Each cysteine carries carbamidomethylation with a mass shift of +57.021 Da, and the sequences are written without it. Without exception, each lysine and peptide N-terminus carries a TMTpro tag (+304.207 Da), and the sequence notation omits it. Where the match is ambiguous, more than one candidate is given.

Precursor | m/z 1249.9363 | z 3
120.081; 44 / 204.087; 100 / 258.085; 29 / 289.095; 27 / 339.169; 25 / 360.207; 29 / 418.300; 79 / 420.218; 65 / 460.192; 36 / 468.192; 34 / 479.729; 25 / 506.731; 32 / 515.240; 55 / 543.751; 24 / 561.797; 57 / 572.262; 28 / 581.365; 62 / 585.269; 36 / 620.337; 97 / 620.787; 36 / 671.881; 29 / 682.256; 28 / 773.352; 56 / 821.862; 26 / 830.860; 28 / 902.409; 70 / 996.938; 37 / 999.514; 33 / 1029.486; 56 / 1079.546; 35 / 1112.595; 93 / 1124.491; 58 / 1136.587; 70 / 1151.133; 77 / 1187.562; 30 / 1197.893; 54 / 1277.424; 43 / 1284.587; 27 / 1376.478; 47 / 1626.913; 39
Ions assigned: 420.218 y_4 | 620.337 y_6 +SL | 999.514 y_9 +ELH | 1112.595 y_10 +L | 1626.913 y_15 | 418.300 b_1 +I | 581.365 b_2 +Y | 1029.486 b_6 | 1187.562 b_8 +GT | 289.095 internal CGA
Putative peptide: IYCCGAGTAADTDMTTQLISSNLELHSLSTGR - probable
Molecular formula: C149[13C]7H256N42[15N]2O56S3 | Precursor mass error: -0.1 ppm | Cleavages seen: 9 of 31 | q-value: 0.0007 | Neutral mass: 3746.787 Da | Termini: one end was not made by the enzyme | Order not fixed by the main ion series: C3-A6, G7-T8, A9-Q17, L18-N22, E24-H26, S27-L28, S29-R32

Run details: Sample species: Homo sapiens. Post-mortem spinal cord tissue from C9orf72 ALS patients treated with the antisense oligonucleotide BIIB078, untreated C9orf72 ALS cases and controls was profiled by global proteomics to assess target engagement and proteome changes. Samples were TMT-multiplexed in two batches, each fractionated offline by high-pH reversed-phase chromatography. Sample conditions: run type: fraction series; material: spinal cord tissue; extract: high-pH reversed-phase peptide fraction; fraction: 86. Enzymatic digestion was performed using trypsin. Acquisition details: instrument Orbitrap Astral, fragmentation HCD.